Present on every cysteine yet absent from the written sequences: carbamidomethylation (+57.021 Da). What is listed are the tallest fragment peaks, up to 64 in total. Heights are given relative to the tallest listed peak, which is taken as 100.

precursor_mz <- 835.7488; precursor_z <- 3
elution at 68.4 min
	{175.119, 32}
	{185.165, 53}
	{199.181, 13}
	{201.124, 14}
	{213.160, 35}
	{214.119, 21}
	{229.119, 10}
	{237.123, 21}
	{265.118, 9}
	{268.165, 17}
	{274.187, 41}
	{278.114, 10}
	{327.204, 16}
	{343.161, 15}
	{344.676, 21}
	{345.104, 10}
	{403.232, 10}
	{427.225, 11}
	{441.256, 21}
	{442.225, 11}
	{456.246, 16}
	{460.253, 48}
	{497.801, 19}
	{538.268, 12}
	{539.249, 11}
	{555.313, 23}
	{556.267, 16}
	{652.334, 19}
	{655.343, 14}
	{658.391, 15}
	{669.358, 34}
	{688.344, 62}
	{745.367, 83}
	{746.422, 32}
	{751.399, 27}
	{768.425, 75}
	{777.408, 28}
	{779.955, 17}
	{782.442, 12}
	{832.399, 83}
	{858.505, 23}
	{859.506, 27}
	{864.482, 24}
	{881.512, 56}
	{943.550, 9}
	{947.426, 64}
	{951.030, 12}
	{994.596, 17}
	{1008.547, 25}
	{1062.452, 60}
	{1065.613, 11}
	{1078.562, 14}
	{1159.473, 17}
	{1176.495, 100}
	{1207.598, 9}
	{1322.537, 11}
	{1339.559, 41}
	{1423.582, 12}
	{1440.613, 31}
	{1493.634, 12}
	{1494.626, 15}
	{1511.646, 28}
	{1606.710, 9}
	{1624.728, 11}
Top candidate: IVENVNVIIATYNDDSGPMGEVR
Match confidence: almost certain
PTMs: none | Calculated monoisotopic mass: 2504.2217 Da | Share of listed intensity explained: 77% | Backbone bonds with an ion: 19 of 22 | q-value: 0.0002 | Protein: Tr-type G domain-containing protein (PSYICH_LOCUS7220, A0A9P0CXX5) | Order not fixed by the main ion series: I1-V2, E3-N4, P18-M19
Annotation:
y1	175.12
y2	274.19
y3	403.23
y4	460.25
y6	688.34
y6^2	344.68
y7	745.37
y8	832.40
y9	947.43
y10	1062.45
y11	1176.50
y12	1339.56
y13	1440.61
y14	1511.65
y15	1624.73
b2	213.16
b4	456.25
b5	555.31
b6	669.36
b7	768.43
b8	881.51
b9	994.60
y11-NH3	1159.47
y12-NH3	1322.54
y13-NH3	1423.58
y14-H2O	1493.63
y14-NH3	1494.63
y15-H2O	1606.71
b6-NH3	652.33
b7-NH3	751.40
b8-NH3	864.48
a2	185.17
int. VE-CO	201.12
int. NV	214.12
int. VE	229.12
int. TY-CO	237.12
int. TY	265.12
int. YN	278.11
int. NVI	327.20
int. VEN	343.16
int. NDD	345.10

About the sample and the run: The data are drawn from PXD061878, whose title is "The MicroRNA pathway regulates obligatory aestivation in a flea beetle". This one is from Psylliodes chrysocephalus. Recorded for this sample: material: whole body, adult females (pool of 4). The protein sample was treated with trypsin for digestion. MS instrument: Q Exactive | fragmentation: HCD.